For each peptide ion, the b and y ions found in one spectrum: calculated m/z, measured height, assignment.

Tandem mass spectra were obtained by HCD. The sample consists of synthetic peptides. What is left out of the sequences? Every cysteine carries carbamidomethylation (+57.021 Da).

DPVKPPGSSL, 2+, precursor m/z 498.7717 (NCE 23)
132.102: 23 [y1]
213.087: 33 [b2]
219.134: 38 [y2]
306.166: 3 [y3]
312.155: 57 [b3]
363.187: 1 [y4]
389.708: 4 [b8²⁺]
392.732: 10 [y8²⁺]
433.224: 25 [b9²⁺]
440.250: 21 [b4]
441.258: 58 [y9²⁺]
460.240: 18 [y5]
537.303: 2 [b5]
557.293: 85 [y6]
634.356: 2 [b6]
685.388: 100 [y7]
691.377: 7 [b7]
778.409: 33 [b8]
784.456: 53 [y8]
865.441: 30 [b9]

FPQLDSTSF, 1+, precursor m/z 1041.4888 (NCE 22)
245.128: 7 [b2]
253.118: 3 [y2]
373.187: 29 [b3]
486.271: 50 [b4]
601.298: 100 [b5]
669.309: 16 [y6]
688.330: 57 [b6]
789.378: 91 [b7]
797.368: 33 [y7]
876.410: 80 [b8]
894.420: 48 [y8]

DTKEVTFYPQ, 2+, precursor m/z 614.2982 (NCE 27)
147.076: 6 [y1]
244.129: 100 [y2]
407.193: 11 [y3]
474.219: 3 [b4]
573.288: 6 [b5]
655.309: 2 [y5]
674.336: 2 [b6]
821.404: 8 [b7]
984.467: 18 [b8]

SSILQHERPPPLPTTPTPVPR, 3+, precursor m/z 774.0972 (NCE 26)
175.071: 3 [b2]
175.119: 2 [y1]
272.172: 3 [y2]
288.155: 24 [b3]
333.700: 7 [y6²⁺]
384.224: 9 [y7²⁺]
398.203: 2 [b7²⁺]
401.239: 16 [b4]
468.293: 8 [y4]
476.254: 16 [b8²⁺]
483.274: 45 [y9²⁺]
524.780: 10 [b9²⁺]
529.298: 5 [b5]
569.341: 2 [y5]
573.307: 15 [b10²⁺]
621.833: 11 [b11²⁺]
636.869: 11 [y12²⁺]
666.393: 47 [y6]
678.375: 100 [b12²⁺]
685.396: 81 [y13²⁺]
726.902: 5 [b13²⁺]
763.446: 29 [y14²⁺]
767.441: 16 [y7]
777.425: 9 [b14²⁺]
795.400: 8 [b7]
827.967: 46 [y15²⁺]
868.489: 11 [y8]
896.497: 81 [y16²⁺]
951.501: 50 [b8]
960.526: 50 [y17²⁺]
965.541: 69 [y9]
975.526: 6 [b18²⁺]
1017.068: 27 [y18²⁺]
1073.610: 5 [y19²⁺]
1078.625: 4 [y10]
1175.678: 8 [y11]
1355.743: 23 [b12]
1369.784: 3 [y13]

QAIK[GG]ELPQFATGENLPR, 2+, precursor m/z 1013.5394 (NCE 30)
175.119: 3 [y1]
200.103: 6 [b2]
272.172: 7 [y2]
313.187: 6 [b3]
385.256: 2 [y3]
499.299: 4 [y4]
555.325: 2 [b4]
628.341: 1 [y5]
671.859: 2 [y12²⁺]
684.367: 3 [b5]
685.363: 6 [y6]
786.410: 7 [y7]
797.452: 8 [b6]
857.448: 17 [y8]
913.992: 3 [y15²⁺]
1004.516: 40 [y9]
1132.575: 3 [y10]
1229.627: 100 [y11]
1342.711: 19 [y12]
1471.754: 15 [y13]
1713.892: 5 [y14]